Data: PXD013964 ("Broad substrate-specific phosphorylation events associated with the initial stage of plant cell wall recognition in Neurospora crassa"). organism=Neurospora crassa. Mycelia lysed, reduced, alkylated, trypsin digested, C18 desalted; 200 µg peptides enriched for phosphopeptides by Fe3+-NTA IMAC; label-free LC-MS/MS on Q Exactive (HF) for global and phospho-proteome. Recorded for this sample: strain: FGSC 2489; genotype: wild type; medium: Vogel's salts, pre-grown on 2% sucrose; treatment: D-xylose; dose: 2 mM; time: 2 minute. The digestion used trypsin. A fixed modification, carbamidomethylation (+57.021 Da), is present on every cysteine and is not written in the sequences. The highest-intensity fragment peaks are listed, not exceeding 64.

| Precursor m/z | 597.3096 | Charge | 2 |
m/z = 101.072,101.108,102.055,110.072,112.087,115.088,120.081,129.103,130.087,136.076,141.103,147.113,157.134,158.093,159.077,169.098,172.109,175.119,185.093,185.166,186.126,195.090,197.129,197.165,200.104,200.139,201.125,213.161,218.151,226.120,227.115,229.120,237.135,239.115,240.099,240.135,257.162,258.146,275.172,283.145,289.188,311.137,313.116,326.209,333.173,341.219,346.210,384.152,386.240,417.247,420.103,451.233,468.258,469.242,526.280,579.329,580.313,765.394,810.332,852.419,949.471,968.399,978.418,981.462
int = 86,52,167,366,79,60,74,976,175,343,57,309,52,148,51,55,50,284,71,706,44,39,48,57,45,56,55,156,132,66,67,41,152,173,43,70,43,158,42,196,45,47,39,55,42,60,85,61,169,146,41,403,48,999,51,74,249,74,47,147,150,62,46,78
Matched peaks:
- y1 +K, 147.113
- y2 +Q, 275.172
- y3 +A, 346.210
- y4 +A, 417.247
- y5 +Y, 580.313
- y8 +GGA, 765.394
- y9 +S, 852.419
- y10 +E, 981.462
- b2 +LV, 213.161
- y1-H2O, 129.103
- y1-NH3, 130.087
- y2-H2O, 257.162
- y2-NH3, 258.146
- a2, 185.166
- Q immonium, 101.072
- K immonium, 101.108
- E immonium, 102.055
- Y immonium, 136.076
Leading candidate: LVESGGAYAAQK
P(correct): 99%
Modifications: none
Formula: C52H84N14O18
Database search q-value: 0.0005
Order not fixed by the main ion series: L1-V2, G5-A7